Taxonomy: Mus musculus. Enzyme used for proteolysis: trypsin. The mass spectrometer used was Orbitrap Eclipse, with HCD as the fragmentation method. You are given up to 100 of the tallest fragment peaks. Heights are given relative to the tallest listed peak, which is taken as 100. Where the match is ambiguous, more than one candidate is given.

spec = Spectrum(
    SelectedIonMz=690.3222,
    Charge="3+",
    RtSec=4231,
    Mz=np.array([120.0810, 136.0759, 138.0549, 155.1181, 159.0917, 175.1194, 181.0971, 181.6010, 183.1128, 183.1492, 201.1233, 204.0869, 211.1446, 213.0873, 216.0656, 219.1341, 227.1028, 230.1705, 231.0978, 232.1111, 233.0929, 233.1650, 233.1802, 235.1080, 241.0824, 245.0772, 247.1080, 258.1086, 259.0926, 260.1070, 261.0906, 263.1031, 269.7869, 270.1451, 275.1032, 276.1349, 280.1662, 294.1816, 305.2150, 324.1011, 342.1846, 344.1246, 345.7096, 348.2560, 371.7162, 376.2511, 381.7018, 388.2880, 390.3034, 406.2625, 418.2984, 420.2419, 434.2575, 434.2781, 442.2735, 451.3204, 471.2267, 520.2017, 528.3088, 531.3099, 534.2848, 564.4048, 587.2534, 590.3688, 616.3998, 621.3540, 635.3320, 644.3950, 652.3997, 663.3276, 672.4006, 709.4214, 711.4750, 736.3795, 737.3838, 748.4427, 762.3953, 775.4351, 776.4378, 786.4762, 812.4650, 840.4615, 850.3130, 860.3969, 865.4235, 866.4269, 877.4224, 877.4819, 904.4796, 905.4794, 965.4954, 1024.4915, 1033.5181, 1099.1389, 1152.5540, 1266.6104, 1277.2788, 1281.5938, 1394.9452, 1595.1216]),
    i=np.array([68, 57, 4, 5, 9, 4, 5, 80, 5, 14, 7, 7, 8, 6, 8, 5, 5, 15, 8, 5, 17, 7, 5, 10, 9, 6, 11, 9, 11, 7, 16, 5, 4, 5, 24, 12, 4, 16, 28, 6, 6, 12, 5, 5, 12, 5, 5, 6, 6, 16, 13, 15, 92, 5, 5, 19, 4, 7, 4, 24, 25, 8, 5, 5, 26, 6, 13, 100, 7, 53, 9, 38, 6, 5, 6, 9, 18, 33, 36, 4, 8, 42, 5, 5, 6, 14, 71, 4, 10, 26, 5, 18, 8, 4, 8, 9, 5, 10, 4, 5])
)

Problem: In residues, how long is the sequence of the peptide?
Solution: 14 residues in total.

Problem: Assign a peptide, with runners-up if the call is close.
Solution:
1) [+304.2071]-DNEVDFQEYC[+57.0215]VFLS, 0.99

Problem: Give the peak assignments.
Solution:
120.0810 → imm(F)
136.0759 → imm(Y)
201.1233 → y2-H2O+
219.1341 → y2+
305.2150 → cleaved tag
420.2419 → b1+
520.2017 → DFQE internal
534.2848 → b2+
635.3320 → a3+
663.3276 → b3+
762.3953 → b4+
860.3969 → b5-NH3+
877.4224 → b5+
1024.4915 → b6+
1152.5540 → b7+
1281.5938 → b8+